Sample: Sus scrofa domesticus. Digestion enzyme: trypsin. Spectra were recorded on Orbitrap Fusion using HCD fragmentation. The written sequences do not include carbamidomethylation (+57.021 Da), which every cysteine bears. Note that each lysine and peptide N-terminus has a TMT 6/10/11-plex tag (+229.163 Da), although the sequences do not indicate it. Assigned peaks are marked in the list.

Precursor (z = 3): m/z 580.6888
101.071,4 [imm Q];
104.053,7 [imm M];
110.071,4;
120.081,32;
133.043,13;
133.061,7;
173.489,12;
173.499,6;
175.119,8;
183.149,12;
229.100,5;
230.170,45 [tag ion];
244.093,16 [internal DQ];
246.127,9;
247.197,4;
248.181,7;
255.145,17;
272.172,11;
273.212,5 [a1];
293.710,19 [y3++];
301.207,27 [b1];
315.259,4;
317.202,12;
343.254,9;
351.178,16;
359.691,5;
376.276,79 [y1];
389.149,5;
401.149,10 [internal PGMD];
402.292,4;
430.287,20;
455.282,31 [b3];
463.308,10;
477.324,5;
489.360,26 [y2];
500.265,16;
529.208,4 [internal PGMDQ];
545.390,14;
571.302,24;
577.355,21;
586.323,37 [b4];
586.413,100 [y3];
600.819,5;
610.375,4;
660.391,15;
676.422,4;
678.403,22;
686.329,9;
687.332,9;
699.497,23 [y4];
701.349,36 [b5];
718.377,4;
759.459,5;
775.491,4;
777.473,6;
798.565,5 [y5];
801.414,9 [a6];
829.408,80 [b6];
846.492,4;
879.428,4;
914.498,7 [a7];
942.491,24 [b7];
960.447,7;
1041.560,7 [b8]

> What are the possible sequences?
APGMDQLVLPIK
Conf.: 99%
Probably co-isolated: SIFTVCLDAPMPR (3+), giving y1 175.12, y2 272.17, b2 430.29, y4 500.27, y5 571.30, b3 577.36, b4 678.40, y6 686.33, b5 777.47